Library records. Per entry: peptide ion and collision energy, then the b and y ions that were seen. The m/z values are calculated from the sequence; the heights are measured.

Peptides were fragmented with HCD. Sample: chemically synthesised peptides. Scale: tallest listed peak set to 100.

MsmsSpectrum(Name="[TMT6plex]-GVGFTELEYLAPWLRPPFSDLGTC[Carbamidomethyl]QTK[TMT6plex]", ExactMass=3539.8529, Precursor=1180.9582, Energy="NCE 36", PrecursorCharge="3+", mz_values=[287.192, 376.276, 386.260, 443.282, 477.323, 590.350, 605.382, 691.398, 765.413, 790.403, 820.440, 923.482, 933.524, 981.538, 1036.566, 1062.567, 1066.562, 1102.080, 1151.593, 1225.630, 1240.154, 1253.154, 1304.675, 1338.714, 1409.751, 1579.799, 1692.883], intensity_values=[44, 56, 44, 33, 33, 33, 11, 22, 22, 33, 67, 22, 33, 56, 100, 78, 56, 22, 11, 56, 22, 56, 11, 56, 67, 56, 67], annotation=["b1+", "y1+", "b2+", "b3+", "y2+", "b4+", "y3+", "b5+", "y4+", "y12++", "b6+", "y6+", "b7+", "b15++", "y7+", "b8+", "y16++", "y17++", "y8+", "b9+", "y19++", "b20++", "y20++", "b10+", "b11+", "y12+", "b13+"])

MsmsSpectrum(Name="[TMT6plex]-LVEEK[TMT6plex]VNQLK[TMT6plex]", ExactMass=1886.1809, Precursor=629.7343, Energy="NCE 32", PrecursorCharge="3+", mz_values=[343.254, 376.276, 442.323, 489.360, 529.337, 571.365, 578.871, 594.397, 617.418, 635.892, 658.919, 699.922, 700.408, 723.440, 731.461, 756.464, 772.974, 830.530], intensity_values=[62, 54, 31, 38, 54, 31, 62, 54, 23, 46, 54, 62, 54, 54, 46, 38, 100, 31], annotation=["b1+", "y1+", "b2+", "y2+", "b5++", "b3+", "b6++", "y6++", "y3+", "b7++", "y7++", "b8++", "b4+", "y8++", "y4+", "b9++", "y9++", "y5+"])

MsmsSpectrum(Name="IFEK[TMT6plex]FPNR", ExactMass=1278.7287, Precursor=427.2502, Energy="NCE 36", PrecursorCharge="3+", mz_values=[175.119, 193.611, 261.160, 267.145, 289.162, 386.215, 390.202, 445.774, 510.295, 533.283, 553.316, 583.830], intensity_values=[66, 1, 12, 1, 5, 62, 2, 36, 88, 28, 2, 100], annotation=["y1+", "y3++", "b2+", "y4++", "y2+", "y3+", "b3+", "y5++", "y6++", "y4+", "b7++", "y7++"])

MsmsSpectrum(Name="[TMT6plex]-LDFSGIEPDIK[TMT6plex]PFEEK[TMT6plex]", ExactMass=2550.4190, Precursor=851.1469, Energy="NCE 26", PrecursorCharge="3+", mz_values=[343.254, 376.276, 439.745, 458.281, 505.318, 605.350, 618.374, 674.916, 692.382, 749.403, 780.956, 837.479, 862.487, 878.482, 886.006, 902.019, 930.530, 974.046, 991.530, 1024.061, 1047.580, 1088.583, 1105.093, 1203.609, 1235.740, 1316.694, 1560.904], intensity_values=[7, 6, 1, 18, 6, 3, 8, 100, 3, 2, 46, 56, 5, 31, 1, 2, 4, 6, 19, 6, 16, 4, 7, 28, 1, 2, 1], annotation=["b1+", "y1+", "y5++", "b2+", "y2+", "b3+", "y6++", "y7++", "b4+", "b5+", "y9++", "b11++", "b6+", "y5+", "b12++", "y11++", "y12++", "y13++", "b7+", "b14++", "y14++", "b8+", "y15++", "b9+", "y6+", "b10+", "y9+"])

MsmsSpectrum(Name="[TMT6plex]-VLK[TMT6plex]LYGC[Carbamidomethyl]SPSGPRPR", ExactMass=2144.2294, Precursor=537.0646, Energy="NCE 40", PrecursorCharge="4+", mz_values=[175.119, 256.149, 263.166, 272.172, 291.677, 329.239, 335.193, 383.720, 400.294, 427.236, 442.323, 456.836, 507.251, 525.326, 535.762, 538.368, 566.878, 568.645, 582.347, 606.340, 617.293, 625.362, 646.894, 657.713, 669.379, 673.835, 690.410, 766.432, 782.452, 852.464, 853.464, 859.489, 909.006, 1013.495, 1070.516, 1233.579, 1346.663], intensity_values=[45, 1, 7, 34, 12, 37, 3, 28, 74, 9, 18, 100, 5, 7, 16, 51, 65, 6, 10, 22, 18, 4, 41, 20, 14, 12, 33, 28, 3, 3, 12, 4, 10, 6, 12, 8, 2], annotation=["y1+", "y7+++", "y4++", "y2+", "y5++", "b1+", "y6++", "y7++", "b3++", "y8++", "b2+", "b4++", "y9++", "y4+", "y10++", "b5++", "b6++", "y13+++", "y5+", "y14+++", "y11++", "b13+++", "b7++", "b14+++", "y6+", "y12++", "b8++", "y7+", "b10++", "y13++", "y8+", "b12++", "y14++", "y9+", "y10+", "y11+", "y12+"])